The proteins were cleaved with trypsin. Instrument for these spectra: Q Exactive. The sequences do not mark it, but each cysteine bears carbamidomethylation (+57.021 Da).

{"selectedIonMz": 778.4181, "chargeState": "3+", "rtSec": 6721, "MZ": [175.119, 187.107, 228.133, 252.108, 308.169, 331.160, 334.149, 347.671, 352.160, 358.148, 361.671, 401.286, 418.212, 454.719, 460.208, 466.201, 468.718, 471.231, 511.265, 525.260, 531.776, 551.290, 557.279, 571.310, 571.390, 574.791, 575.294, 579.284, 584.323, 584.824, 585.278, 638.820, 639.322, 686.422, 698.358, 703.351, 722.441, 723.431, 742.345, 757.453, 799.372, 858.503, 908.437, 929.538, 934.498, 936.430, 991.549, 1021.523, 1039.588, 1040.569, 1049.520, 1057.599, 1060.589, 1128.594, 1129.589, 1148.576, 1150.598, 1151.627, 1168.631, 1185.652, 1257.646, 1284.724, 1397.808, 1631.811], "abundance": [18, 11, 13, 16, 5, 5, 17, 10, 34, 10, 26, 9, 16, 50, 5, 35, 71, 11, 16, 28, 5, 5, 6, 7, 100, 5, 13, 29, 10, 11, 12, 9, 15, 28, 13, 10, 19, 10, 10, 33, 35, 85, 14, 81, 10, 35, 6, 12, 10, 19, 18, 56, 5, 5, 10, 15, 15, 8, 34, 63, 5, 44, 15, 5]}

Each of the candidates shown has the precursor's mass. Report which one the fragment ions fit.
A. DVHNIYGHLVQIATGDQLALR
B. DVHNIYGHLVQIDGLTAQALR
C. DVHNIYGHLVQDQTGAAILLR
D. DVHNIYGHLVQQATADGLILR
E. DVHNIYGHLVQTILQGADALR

Chosen: D (DVHNIYGHLVQQATADGLILR). Matches among the b and y ions: 18 for A, 18 for B, 19 for C, 24 for D and 18 for E.

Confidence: very strong, 99%
Assigned peaks: 175.119 -> y(1); 401.286 -> y(3); 571.390 -> y(5); 686.422 -> y(6); 757.453 -> y(7); 858.503 -> y(8); 929.538 -> y(9); 1057.599 -> y(10); 1185.652 -> y(11); 1284.724 -> y(12); 1397.808 -> y(13); 991.549 -> y(18)++; 352.160 -> b(3); 466.201 -> b(4); 579.284 -> b(5); 742.345 -> b(6); 799.372 -> b(7); 936.430 -> b(8); 468.718 -> b(8)++; 1049.520 -> b(9); 525.260 -> b(9)++; 1148.576 -> b(10); 574.791 -> b(10)++; 638.820 -> b(11)++; 1039.588 -> y(10)-H2O; 1040.569 -> y(10)-NH3; 1168.631 -> y(11)-NH3; 584.323 -> y(11)-H2O++; 584.824 -> y(11)-NH3++; 334.149 -> b(3)-H2O; 460.208 -> b(8)-NH3++; 187.107 -> a(2); 551.290 -> a(5); 908.437 -> a(8); 1021.523 -> a(9); 228.133 -> internal NI; 252.108 -> internal HN; 308.169 -> internal GHL; 358.148 -> internal YGH; 471.231 -> internal IYGH